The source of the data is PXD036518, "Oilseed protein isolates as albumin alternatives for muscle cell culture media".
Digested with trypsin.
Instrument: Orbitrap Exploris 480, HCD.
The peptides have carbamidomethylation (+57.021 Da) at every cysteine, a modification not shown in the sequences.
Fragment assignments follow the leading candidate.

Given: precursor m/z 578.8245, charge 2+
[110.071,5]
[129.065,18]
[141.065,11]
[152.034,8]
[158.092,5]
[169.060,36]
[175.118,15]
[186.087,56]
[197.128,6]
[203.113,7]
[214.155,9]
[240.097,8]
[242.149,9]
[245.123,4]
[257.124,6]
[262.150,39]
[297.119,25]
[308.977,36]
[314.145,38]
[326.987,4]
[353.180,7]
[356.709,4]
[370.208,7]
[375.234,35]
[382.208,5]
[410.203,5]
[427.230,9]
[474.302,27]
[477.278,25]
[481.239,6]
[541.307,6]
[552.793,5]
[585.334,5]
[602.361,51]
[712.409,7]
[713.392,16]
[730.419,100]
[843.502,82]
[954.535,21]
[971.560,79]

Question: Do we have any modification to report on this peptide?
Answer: No.

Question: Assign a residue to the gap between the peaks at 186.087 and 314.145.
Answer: The separation is 128.058, consistent with glutamine (Q) at residue mass 128.059.

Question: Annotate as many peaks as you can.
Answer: 175.118 (y1 +R); 262.150 (y2 +S); 375.234 (y3 +I); 474.302 (y4 +V); 602.361 (y5 +Q); 730.419 (y6 +Q); 843.502 (y7 +L); 971.560 (y8 +Q); 186.087 (b2 +GQ); 314.145 (b3 +Q); 427.230 (b4 +L); 245.123 (y2-NH3); 585.334 (y5-NH3); 712.409 (y6-H2O); 713.392 (y6-NH3); 356.709 (y6-H2O²⁺); 954.535 (y8-NH3); 477.278 (y8-H2O²⁺); 541.307 (y9-H2O²⁺); 169.060 (b2-NH3); 297.119 (b3-NH3); 410.203 (b4-NH3); 158.092 (a2); 214.155 (int(QL-CO)); 242.149 (int(QL)); 257.124 (int(QQ)); 370.208 (int(QQL))

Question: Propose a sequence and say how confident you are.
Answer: GQQLQQVISR
Certainty: 99%

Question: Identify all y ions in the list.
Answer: y1, y2, y3, y4, y5, y6, y7 and y8.

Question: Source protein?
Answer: Napin-3 (P80208, Brassica napus), residues 86 to 95 (other genes whose proteins hold it: 10).

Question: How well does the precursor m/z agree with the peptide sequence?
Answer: The error is -1.4 ppm relative to the theoretical m/z of 578.8253.

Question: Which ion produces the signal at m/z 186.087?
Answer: The peak at m/z 186.087 comes from b2, that is, the first 2 residues (GQ), charge 1+.